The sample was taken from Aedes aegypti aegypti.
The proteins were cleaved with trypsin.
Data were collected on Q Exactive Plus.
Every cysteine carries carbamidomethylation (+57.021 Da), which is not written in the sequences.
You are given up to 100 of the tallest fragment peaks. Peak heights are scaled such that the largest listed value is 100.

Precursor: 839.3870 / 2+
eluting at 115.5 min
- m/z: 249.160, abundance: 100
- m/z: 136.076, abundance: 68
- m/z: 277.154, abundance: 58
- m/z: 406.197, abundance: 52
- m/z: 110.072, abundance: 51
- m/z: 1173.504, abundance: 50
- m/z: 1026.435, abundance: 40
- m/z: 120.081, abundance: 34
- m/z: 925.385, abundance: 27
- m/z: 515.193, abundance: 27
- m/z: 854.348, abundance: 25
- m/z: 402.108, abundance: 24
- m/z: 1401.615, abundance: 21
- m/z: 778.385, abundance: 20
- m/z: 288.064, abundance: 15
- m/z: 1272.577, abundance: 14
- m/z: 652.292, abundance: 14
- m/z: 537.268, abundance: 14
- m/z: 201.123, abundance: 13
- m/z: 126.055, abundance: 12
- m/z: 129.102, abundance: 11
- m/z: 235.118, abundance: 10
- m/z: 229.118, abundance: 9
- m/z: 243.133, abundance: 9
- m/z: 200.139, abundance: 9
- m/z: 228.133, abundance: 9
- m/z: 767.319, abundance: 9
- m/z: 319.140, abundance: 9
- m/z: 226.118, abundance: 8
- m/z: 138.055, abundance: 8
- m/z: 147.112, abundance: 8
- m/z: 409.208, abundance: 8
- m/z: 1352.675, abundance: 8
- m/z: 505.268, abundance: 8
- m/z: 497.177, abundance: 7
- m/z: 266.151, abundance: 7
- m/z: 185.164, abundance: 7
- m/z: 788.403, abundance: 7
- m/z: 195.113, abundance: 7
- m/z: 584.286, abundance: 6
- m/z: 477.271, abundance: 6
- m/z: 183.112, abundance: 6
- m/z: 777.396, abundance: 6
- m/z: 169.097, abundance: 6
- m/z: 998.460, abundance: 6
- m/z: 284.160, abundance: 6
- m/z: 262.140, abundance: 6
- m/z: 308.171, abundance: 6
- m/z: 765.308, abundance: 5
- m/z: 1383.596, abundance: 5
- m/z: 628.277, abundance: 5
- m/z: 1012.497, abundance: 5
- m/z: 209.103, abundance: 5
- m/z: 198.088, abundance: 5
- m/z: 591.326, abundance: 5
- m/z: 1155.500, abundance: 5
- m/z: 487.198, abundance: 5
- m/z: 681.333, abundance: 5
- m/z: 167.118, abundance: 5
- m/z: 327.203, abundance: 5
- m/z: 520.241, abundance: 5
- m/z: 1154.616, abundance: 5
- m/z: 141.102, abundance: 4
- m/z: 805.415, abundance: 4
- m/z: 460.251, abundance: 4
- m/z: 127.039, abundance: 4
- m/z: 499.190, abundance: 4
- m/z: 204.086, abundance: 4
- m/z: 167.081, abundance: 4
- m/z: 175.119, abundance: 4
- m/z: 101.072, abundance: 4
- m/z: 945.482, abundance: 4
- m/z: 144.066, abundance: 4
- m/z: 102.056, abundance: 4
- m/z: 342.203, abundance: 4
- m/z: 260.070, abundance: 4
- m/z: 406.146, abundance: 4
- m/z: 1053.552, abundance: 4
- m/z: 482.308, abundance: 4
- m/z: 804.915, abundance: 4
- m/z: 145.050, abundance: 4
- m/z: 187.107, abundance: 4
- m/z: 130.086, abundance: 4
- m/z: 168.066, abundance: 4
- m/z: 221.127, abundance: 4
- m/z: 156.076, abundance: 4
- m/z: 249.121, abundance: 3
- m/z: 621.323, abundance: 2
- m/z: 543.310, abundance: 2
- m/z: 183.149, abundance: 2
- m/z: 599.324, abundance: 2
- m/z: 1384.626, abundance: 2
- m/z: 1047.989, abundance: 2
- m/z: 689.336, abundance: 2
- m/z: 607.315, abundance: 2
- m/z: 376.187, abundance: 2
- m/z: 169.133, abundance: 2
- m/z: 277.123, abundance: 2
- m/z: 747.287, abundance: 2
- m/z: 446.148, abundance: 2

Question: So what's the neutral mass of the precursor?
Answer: The expression (m/z − 1.00728) × 2 evaluates to 1676.759 Da.

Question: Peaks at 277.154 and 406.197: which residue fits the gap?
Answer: The interval measures 129.043 and matches glutamate (E), residue mass 129.043.

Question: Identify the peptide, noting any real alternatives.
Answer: YIEVFTASDDQFDK
ID confidence: 0.99

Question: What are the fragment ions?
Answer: 249.160 -> a2; 136.076 -> Imm-Y; 277.154 -> b2; 406.197 -> b3; 1173.504 -> y10; 1026.435 -> y9; 120.081 -> Imm-F; 925.385 -> y8; 854.348 -> y7; 1401.615 -> y12; 1272.577 -> y11; 652.292 -> y5; 537.268 -> y4; 201.123 -> internal EV-28; 129.102 -> y1-18; 229.118 -> internal EV; 243.133 -> internal IE; 767.319 -> y6; 147.112 -> y1; 409.208 -> y3; 505.268 -> b4; 477.271 -> a4; 262.140 -> y2; 1383.596 -> y12-18; 628.277 -> y11-17^2; 1155.500 -> y10-18; 520.241 -> y4-17; 101.072 -> Imm-Q; 102.056 -> Imm-E; 342.203 -> internal IEV; 130.086 -> y1-17; 221.127 -> internal FT-28; 249.121 -> internal FT; 376.187 -> internal EVF; 446.148 -> internal SDDQ

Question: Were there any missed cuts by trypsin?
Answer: Zero.